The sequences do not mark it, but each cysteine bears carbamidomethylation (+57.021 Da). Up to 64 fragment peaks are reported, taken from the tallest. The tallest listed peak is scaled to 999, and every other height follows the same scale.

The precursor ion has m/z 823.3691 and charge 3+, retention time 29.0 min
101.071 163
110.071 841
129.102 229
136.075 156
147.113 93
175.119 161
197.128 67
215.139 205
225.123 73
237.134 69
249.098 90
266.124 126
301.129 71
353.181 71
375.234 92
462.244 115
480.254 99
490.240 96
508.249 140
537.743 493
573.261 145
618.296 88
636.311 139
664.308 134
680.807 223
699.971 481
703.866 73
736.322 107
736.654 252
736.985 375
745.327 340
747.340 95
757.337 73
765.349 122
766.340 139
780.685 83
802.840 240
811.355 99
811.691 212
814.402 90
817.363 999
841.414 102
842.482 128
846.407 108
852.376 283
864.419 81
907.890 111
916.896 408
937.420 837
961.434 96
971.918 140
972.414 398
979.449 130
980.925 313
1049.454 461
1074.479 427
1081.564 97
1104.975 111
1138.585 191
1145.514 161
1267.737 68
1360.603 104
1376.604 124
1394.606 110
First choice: ELQHQEVDEGGTAHLCCELSR
Estimated confidence: very high
Modified residues: only the fixed ones | Calculated monoisotopic mass: 2467.0856 Da | Explained intensity: 79% | Bond coverage: 13 of 20 | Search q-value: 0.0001 | Protein match: Obscurin (OBSCN, Q5VST9) | Residues: 3984-4004 | Order not fixed by the main ion series: E1-Q3, G10-T12, L15-C16, C17-E18, L19-S20
Labelled peaks: 101.071 is imm(Q), 110.071 is imm(H), 175.119 is y1+, 215.139 is a2+, 225.123 is b2-H2O+, 266.124 is int QH, 353.181 is b3-H2O+, 375.234 is y3+, 480.254 is a4+, 490.240 is b4-H2O+, 508.249 is b4+, 537.743 is y8++, 573.261 is y9++, 618.296 is b5-H2O+, 636.311 is b5+, 664.308 is y5+, 680.807 is y12++, 699.971 is y18+++, 736.322 is y13-H2O++, 745.327 is y13++, 747.340 is b6-H2O+, 757.337 is b14-H2O++, 765.349 is b6+, 766.340 is b14++, 802.840 is y14++, 817.363 is prec-H2O+++, 846.407 is b7-H2O+, 852.376 is y15++, 864.419 is b7+, 907.890 is y16-H2O++, 916.896 is y16++, 937.420 is y7+, 961.434 is b8-H2O+, 971.918 is y17-H2O++, 972.414 is y17-NH3++, 979.449 is b8+, 980.925 is y17++, 1049.454 is y18++, 1074.479 is y8+, 1104.975 is y19-NH3++, 1145.514 is y9+, 1360.603 is y12+, 1376.604 is b13-H2O+, 1394.606 is b13+

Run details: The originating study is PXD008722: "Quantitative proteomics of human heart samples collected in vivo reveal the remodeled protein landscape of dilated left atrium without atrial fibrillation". The analysed material came from Homo sapiens. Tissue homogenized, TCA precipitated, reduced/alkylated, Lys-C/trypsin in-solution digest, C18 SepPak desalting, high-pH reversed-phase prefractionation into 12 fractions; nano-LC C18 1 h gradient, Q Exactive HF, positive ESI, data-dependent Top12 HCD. Recorded for this sample: material: right atrium biopsy; clinical group: mitral valve regurgitation; fraction: 3. Peptides were produced with trypsin as the protease. MS2 fragmentation method: HCD.